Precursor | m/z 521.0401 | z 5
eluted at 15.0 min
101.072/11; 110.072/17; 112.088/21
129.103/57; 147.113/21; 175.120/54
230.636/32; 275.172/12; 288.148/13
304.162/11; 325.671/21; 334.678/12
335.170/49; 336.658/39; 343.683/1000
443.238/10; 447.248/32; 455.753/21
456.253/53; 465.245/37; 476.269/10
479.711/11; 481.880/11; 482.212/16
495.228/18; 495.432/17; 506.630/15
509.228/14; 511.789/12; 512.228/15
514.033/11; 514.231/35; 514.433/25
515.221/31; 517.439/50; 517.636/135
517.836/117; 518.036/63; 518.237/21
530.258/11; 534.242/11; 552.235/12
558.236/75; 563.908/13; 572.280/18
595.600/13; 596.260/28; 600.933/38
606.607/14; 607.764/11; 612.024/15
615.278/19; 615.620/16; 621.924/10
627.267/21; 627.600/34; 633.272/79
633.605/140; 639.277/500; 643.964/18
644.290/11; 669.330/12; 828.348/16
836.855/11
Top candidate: ERDRDNQDREENDKDPERER, probability 0.99
Modifications: none; Formula: C99H161N39O44; Calculated mass: 2600.1560 Da; Matched intensity: 74%; From protein: Eukaryotic translation initiation factor 3 subunit A (EIF3A, Q14152); Organism: Homo sapiens; Residues the ladder does not order: R2-D5, N6-D8, R9-E11, N12-D13, P16-E17
Labelled peaks: [(101.072, "imm(Q)"), (112.088, "imm(R-NH3)"), (175.120, "y1+"), (230.636, "y3++"), (304.162, "y2+"), (334.678, "y5-H2O++"), (335.170, "y5-NH3++"), (336.658, "b5++"), (343.683, "y5++"), (443.238, "y3-NH3+"), (465.245, "y7++"), (481.880, "b11+++"), (482.212, "b11+++ iso1"), (495.228, "y19^5"), (495.432, "y19^5 iso1"), (515.221, "b8++"), (517.439, "p-H2O^5"), (517.636, "p-NH3^5"), (517.836, "p-NH3^5 iso1"), (518.036, "p-NH3^5 iso2"), (518.237, "p-NH3^5 iso3"), (558.236, "b13+++"), (572.280, "y4-NH3+"), (600.933, "b14+++"), (639.277, "b15+++"), (643.964, "y15+++"), (669.330, "y5-NH3+"), (836.855, "b13++")]

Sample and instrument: The sample was prepared from Homo sapiens. Proteins were cut into peptides with trypsin. Method used for fragmentation: HCD.